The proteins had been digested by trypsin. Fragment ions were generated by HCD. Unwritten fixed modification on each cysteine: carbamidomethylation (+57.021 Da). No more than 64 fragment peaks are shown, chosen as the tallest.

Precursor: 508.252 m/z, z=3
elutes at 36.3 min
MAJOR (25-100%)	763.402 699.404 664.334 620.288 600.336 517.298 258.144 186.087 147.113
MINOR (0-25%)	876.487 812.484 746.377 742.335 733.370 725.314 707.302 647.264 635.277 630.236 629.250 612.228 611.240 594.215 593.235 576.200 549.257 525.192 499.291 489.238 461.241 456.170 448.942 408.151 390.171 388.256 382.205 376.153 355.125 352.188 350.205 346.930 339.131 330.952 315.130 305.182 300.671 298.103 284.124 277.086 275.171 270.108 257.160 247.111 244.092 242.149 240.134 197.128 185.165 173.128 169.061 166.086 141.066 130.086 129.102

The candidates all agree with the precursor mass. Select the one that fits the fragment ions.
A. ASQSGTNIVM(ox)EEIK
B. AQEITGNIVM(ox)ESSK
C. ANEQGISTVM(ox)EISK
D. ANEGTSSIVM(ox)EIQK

D. How many b and y ions does each candidate match? 1 for A, 1 for B, 3 for C and 11 for D.

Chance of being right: 0.99
Ions assigned: y1 = 147.113, y2 = 275.171, y3 = 388.256, y4 = 517.298, y5 = 664.334, y6 = 763.402, y6 2+ = 382.205, y7 = 876.487, b2 = 186.087, b3 = 315.130, b7 = 647.264, y1-H2O = 129.102, y1-NH3 = 130.086, y2-H2O = 257.160, y2-NH3 = 258.144, y4-H2O = 499.291, y5-CH4SO = 600.336, y6-CH4SO = 699.404, y6-NH3 = 746.377, y6-CH4SO 2+ = 350.205, y7-CH4SO = 812.484, b2-NH3 = 169.061, b3-NH3 = 298.103, b4-NH3 = 355.125, b5-NH3 = 456.170, b7-H2O = 629.250, b7-NH3 = 630.236, b8-H2O = 742.335, internal IQ = 242.149, internal NE = 244.092, internal VM(ox) = 247.111, internal M(ox)E = 277.086, internal VM(ox)E = 376.153, internal M(ox)EI = 390.171, internal IVM(ox)E = 489.238